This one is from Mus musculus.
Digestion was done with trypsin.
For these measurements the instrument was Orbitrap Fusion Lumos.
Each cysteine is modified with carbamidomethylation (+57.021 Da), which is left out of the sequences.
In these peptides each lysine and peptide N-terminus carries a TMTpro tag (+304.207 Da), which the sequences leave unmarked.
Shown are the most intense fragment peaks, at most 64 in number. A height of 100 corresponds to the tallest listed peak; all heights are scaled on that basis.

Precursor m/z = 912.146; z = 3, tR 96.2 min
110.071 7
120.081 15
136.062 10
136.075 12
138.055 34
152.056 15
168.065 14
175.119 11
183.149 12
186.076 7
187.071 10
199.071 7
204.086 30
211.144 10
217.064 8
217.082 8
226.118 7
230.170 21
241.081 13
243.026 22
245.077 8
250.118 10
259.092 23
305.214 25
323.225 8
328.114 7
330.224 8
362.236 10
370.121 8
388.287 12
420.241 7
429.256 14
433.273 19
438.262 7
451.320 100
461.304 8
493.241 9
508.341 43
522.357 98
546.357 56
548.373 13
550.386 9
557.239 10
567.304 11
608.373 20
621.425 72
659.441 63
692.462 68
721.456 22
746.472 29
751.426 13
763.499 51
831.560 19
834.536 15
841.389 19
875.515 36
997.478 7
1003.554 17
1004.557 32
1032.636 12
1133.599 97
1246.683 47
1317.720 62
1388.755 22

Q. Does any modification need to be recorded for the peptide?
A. Yes. To be listed: oxidation on M12 and phosphorylation on S13.

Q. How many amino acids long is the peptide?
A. Length: 21 residues.

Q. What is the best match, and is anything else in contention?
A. GAILSEEELAAM(ox)S(ph)PTAAAVAK
ID confidence: 98%

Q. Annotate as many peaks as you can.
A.
199.07: internal-SE-H2O
217.08: internal-SE
241.08: internal-EE-H2O
259.09: internal-EE
305.21: tag ion
362.24: b1
433.27: b2
451.32: y1
522.36: y2
546.36: b3
621.43: y3
659.44: b4
692.46: y4
746.47: b5
763.50: y5
834.54: y6
875.52: b6
1004.56: b7
1032.64: y8
1133.60: b8
1246.68: b9
1317.72: b10
1388.76: b11

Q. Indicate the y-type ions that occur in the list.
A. y1, y2, y3, y4, y5, y6 and y8.

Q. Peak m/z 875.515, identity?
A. m/z 875.515 corresponds to b6, i.e. the first 6 residues (GAILSE), charge 1+.

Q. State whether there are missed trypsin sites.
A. It has none.